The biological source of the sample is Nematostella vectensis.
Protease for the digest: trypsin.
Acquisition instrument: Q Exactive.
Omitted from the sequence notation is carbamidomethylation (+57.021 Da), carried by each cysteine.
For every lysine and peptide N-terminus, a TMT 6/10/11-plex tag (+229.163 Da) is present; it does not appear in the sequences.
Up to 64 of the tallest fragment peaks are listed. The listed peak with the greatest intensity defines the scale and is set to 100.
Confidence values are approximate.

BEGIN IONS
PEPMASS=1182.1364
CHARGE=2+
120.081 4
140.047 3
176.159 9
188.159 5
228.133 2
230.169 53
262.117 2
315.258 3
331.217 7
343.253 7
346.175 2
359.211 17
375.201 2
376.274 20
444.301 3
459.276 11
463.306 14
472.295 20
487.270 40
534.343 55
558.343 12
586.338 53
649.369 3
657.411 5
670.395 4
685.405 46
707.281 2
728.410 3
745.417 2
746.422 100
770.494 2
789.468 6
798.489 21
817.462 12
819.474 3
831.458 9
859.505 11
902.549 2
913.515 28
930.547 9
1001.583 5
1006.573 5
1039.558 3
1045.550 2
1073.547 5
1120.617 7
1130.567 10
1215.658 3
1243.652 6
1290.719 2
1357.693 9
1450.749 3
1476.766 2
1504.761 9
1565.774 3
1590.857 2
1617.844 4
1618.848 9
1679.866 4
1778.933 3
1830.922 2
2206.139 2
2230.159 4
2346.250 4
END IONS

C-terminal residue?
It is lysine (K).

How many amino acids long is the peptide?
18 residues.

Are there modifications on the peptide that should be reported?
No.

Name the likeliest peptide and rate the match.
EGAVVIDCGINFIPDASK
How sure: 0.99
Lower-ranked matches: none found

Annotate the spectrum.
mz,ion
376.274,y1 +K
463.306,y2 +S
534.343,y3 +A
649.369,y4 +D
746.422,y5 +P
859.505,y6 +I
1006.573,y7 +F
1120.617,y8 +N
1290.719,y10 +GI
1450.749,y11 +C
1565.774,y12 +D
359.211,b1 +E
487.270,b3 +GA
586.338,b4 +V
685.405,b5 +V
798.489,b6 +I
913.515,b7 +D
1073.547,b8 +C
1130.567,b9 +G
1243.652,b10 +I
1357.693,b11 +N
1504.761,b12 +F
1617.844,b13 +I
728.410,y5-H2O
331.217,a1
459.276,a3
558.343,a4
657.411,a5
770.494,a6
1045.550,a8
1215.658,a10
1476.766,a12
228.133,int. IN
262.117,int. NF
375.201,int. INF
120.081,imm(F)
230.169,intact tag

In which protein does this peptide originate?
C-1-tetrahydrofolate synthase, cytoplasmic (NEMVEDRAFT_v1g158170, A7RG51), residues 230 to 247.

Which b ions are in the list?
b1, b3, b4, b5, b6, b7, b8, b9, b10, b11, b12 and b13.

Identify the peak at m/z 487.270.
The ion b3 gives the peak at m/z 487.270; it corresponds to the first 3 residues (EGA), charge 1+.